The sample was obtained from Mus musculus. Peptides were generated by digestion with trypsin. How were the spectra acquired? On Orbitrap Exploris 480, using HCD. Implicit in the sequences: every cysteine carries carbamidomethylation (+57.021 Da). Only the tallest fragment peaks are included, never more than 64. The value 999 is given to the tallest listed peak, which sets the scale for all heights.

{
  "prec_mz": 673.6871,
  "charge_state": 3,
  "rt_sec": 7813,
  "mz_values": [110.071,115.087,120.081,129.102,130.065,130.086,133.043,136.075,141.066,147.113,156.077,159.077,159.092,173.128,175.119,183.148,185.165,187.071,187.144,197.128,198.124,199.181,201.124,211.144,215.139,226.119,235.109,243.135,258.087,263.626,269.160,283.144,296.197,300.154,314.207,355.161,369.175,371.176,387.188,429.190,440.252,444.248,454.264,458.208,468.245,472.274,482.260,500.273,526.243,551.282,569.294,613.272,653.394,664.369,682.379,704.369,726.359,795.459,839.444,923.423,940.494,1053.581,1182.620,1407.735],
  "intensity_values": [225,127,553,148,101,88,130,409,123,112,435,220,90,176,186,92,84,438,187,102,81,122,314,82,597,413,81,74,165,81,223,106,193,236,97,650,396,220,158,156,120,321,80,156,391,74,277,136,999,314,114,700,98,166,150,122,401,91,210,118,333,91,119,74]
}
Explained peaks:
ion	m/z
y1-H2O	129.102
y1-NH3	130.086
immonium C(cam)	133.043
immonium Y	136.075
y1	147.113
y4	444.248
b7	653.394
y8	923.423
First choice: QAGLLAVMAQLGCYVPAEK, probability 60%
Measured neutral mass: 2018.039 Da